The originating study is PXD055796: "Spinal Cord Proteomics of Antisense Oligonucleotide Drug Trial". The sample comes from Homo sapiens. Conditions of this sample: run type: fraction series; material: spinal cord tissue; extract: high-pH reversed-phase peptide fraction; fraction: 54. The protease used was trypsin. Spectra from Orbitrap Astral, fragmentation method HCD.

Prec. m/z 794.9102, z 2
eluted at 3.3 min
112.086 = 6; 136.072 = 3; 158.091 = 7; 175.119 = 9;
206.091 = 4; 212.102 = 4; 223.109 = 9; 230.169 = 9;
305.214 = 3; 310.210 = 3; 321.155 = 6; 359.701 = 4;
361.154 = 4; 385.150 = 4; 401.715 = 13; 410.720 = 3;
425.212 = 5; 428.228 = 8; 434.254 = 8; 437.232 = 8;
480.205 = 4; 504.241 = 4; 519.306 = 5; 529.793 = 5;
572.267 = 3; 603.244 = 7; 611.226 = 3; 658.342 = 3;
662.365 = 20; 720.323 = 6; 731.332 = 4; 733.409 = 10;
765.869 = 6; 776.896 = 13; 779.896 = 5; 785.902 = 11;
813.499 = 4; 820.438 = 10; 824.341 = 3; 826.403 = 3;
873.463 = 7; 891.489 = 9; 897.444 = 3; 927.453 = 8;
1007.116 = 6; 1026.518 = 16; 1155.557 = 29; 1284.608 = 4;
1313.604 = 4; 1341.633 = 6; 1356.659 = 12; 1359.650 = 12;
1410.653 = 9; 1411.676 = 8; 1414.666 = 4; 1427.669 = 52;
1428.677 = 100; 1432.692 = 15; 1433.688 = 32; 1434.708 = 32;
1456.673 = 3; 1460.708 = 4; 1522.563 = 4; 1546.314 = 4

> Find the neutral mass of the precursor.
1587.806 Da, obtained as 2 × (m/z − 1.00728).

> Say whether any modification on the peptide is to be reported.
Yes, the peptide is modified: a TMTpro tag on the N-terminus.

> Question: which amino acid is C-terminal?
Arginine, written R.

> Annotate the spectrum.
175.119	y1 +R
425.212	y3 +SY
927.453	y9
1026.518	y10 +V
1155.557	y11 +E
434.254	b1 +(+304.21)-E
662.365	b3 +EV
733.409	b4 +A
820.438	b5 +S
891.489	b6 +A
158.091	y1-NH3
321.155	y2-NH3
873.463	b6-H2O
785.902	p-H2O++
112.086	immonium R-NH3
305.214	tag ion

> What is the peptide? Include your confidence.
  (+304.21)-EEVASAVSSSYR | near certain

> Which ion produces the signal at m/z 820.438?
The peak at m/z 820.438 is b5: the first 5 residues (EEVAS), charge 1+.

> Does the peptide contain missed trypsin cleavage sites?
No site was missed.